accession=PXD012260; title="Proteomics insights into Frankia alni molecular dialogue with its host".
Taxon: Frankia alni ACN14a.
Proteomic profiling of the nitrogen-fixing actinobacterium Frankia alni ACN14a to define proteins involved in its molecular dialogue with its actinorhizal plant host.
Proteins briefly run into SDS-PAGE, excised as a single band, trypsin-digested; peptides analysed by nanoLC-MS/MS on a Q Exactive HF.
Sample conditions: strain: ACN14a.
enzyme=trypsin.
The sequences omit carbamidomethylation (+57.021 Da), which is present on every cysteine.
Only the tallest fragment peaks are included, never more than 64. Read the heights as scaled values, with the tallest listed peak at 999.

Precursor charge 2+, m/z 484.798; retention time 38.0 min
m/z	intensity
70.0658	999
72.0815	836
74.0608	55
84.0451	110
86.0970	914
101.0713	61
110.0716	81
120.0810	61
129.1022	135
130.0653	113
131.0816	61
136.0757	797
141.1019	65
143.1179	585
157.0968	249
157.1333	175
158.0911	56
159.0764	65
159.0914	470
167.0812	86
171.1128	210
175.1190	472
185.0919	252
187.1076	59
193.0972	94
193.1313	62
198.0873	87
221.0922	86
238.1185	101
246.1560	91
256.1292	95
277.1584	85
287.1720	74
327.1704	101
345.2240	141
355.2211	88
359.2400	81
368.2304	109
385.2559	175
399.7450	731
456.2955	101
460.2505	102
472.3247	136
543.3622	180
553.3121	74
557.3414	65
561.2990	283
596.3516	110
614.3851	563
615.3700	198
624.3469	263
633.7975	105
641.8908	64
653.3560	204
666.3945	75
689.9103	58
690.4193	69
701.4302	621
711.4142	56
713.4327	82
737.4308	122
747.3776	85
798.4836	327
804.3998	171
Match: AVPSAALLAR, probability 99%
Modified residues: none
Calculated mass: 967.5815 Da
Cleavages seen: 7 of 9
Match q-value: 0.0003
Protein match: RNA-binding protein (FRAAL5101, Q0RFK2)
Species: Frankia alni
Neutral mass: 967.581 Da
Order not fixed by the main ion series: A1-V2, S4-A5
Identified fragments:
70.0658 imm(P)
86.0970 imm(L/I)
72.0815 imm(V)
399.7450 y8++
701.4302 y7+
143.1179 a2+
175.1190 y1+
798.4836 y8+
185.0919 internal-PS
157.0968 internal-PS-CO
171.1128 b2+
543.3622 y5+
472.3247 y4+
238.1185 internal-PSA-H2O
256.1292 internal-PSA
246.1560 y2+
167.0812 internal-PS-H2O
359.2400 y3+
159.0764 internal-SA
131.0816 internal-SA-CO
158.0911 y1-NH3+
Likely co-fragmented peptide: APGRLEIVGTAPLR (3+), giving y3+ 385.2559, y4+ 456.2955, y5+ 557.3414, b6+ 624.3469, y7+ 713.4327, b7+ 737.4308